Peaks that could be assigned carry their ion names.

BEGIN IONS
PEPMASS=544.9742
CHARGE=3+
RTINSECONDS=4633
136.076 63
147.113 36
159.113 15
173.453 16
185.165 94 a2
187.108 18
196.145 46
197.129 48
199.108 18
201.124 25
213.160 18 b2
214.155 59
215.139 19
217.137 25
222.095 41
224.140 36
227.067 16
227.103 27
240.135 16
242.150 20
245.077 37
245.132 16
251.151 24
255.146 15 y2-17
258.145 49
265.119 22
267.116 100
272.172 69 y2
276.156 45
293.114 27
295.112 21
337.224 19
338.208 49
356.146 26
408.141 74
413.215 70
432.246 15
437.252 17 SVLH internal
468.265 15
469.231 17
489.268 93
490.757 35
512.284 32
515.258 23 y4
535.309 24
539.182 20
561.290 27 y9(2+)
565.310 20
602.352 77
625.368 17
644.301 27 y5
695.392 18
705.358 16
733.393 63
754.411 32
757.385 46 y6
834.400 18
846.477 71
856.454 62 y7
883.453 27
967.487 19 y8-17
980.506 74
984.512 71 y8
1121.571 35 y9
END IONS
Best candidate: VISVLHQVIENEPR (confidence 99%)
Mods: none
Formula: C72H121N21O22
Calculated monoisotopic mass: 1631.8995 Da
Bonds covered: 8 of 13
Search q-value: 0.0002
Source protein: Transporter, small conductance mechanosensitive ion channel MscS family protein (HMPREF0397_0262, D5RAM7)
Protein positions: 200-213
Organism: Fusobacterium nucleatum
Apparently also in the isolation window: MYEDIPEEIVHEK, 3+, precursor 544.59. Ions: y1 147.11, y2 276.16, b2 295.11, y3 413.22, y4 512.28, b4 539.18, y5 625.37, y6 754.41, y7 883.45, y8 980.51

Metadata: organism=Fusobacterium nucleatum subsp. nucleatum ATCC 23726. Conditions of this sample: strain: ATCC 23726; material: cells; genome: NZ_CP028109.1. Protein digestion was performed with trypsin. These are HCD spectra acquired on Orbitrap Fusion.